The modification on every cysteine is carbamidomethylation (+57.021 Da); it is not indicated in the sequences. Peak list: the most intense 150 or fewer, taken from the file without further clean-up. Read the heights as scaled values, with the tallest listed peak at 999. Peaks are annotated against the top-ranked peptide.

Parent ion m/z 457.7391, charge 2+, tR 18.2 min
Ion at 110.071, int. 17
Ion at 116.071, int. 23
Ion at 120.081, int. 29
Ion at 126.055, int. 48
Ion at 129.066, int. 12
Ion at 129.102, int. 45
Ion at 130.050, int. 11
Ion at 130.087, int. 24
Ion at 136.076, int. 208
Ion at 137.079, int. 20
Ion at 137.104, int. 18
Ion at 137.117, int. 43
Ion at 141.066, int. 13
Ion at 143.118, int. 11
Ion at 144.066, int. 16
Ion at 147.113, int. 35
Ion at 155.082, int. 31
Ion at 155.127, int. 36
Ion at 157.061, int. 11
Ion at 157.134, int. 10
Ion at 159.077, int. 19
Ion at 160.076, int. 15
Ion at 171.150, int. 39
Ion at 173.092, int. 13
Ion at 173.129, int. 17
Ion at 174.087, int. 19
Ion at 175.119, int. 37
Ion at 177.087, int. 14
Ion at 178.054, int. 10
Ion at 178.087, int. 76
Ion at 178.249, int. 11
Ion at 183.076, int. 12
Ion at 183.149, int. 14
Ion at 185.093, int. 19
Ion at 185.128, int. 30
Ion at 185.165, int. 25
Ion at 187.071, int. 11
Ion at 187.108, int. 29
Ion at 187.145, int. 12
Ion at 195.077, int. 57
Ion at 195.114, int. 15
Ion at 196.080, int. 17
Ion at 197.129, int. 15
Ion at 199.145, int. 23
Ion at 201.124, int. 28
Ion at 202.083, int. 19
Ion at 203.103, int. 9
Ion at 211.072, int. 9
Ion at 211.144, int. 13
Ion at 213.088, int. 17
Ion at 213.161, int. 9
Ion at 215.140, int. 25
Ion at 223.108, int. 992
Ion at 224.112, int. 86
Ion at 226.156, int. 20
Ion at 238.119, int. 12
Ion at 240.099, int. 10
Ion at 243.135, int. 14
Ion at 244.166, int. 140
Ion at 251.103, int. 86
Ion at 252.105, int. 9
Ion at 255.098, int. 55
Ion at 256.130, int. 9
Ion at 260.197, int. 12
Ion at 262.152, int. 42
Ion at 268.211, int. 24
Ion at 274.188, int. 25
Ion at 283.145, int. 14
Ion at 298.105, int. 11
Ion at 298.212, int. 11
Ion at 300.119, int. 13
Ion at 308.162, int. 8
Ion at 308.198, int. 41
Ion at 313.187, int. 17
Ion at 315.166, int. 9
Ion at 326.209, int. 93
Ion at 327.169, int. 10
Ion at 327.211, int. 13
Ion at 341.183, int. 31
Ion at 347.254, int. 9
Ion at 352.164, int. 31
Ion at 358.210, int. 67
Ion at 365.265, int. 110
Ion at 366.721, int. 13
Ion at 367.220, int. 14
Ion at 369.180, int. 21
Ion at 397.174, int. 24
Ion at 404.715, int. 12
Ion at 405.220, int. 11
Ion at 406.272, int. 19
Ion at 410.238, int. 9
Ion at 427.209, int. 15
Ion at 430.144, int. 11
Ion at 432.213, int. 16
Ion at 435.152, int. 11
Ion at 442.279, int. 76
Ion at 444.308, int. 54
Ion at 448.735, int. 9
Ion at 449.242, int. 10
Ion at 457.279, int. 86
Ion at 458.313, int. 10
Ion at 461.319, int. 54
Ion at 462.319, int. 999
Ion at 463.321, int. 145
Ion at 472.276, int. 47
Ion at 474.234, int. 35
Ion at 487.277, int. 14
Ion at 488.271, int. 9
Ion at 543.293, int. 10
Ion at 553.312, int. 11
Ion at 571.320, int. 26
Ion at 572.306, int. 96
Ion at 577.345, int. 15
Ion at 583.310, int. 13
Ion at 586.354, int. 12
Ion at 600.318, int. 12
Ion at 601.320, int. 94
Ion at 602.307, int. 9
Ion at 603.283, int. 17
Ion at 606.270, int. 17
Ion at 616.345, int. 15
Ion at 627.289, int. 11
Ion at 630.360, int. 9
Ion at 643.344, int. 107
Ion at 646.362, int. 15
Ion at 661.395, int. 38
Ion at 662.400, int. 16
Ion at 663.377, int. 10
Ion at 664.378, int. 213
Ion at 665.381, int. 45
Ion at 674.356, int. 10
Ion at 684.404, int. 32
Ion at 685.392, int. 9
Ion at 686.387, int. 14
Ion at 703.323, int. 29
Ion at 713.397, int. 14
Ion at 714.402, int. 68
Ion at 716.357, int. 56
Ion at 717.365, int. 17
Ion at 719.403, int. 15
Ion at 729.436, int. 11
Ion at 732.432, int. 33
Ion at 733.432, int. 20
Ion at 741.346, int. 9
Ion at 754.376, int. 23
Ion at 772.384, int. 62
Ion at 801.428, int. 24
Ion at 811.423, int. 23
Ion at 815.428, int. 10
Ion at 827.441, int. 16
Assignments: y_1 +K[Label:13C(6)15N(2)] = 155.127; y_2 +L = 268.211; y_3 +P = 365.265; y_4 +P = 462.319; y_5 +D = 577.345; y_6 +S = 664.378; y_7 +Y = 827.441; b_2 +SY = 251.103; y_1-H2O = 137.117; y_3-H2O = 347.254; y_4-H2O = 444.308; y_6-H2O = 646.362; b_4-H2O = 435.152; a_2 = 223.108; prec-H2O^2+ = 448.735; internal-PL-CO = 183.149; internal-DP-CO = 185.093; internal-PP = 195.114; internal-PL = 211.144; internal-DP = 213.088; internal-SDP = 300.119; internal-PPL = 308.198; internal-SDPP = 397.174; Imm-Y = 136.076; Imm-Y iso1 = 137.079; a_2 iso1 = 224.112; b_2 iso1 = 252.105; y_4 iso1 = 463.321; y_6 iso1 = 665.381
Proposed peptides:
  SYSDPPLK[Label:13C(6)15N(2)]: 99%
Molecular formula: C35[13C]6H63N7[15N]2O14 | Calculated mass: 913.4636 Da | Intensity explained: 52% | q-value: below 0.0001 | From protein: Heterogeneous nuclear ribonucleoprotein F (HNRNPF, P52597) | Position in protein: 193-200 | Organism: Homo sapiens | Measured neutral mass: 913.464 Da | Order not fixed by the main ion series: none

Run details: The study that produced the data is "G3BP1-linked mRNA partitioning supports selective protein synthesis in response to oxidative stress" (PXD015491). organism=Homo sapiens. Sample conditions: strain: PC-3; material: cells; extract: streptavidin pull-down of APEX-biotinylated proteins; silac mix: light empty-vector APEX control and heavy APEX-G3BP1. Proteolysis was carried out with trypsin. Acquired on Orbitrap Fusion Lumos with HCD.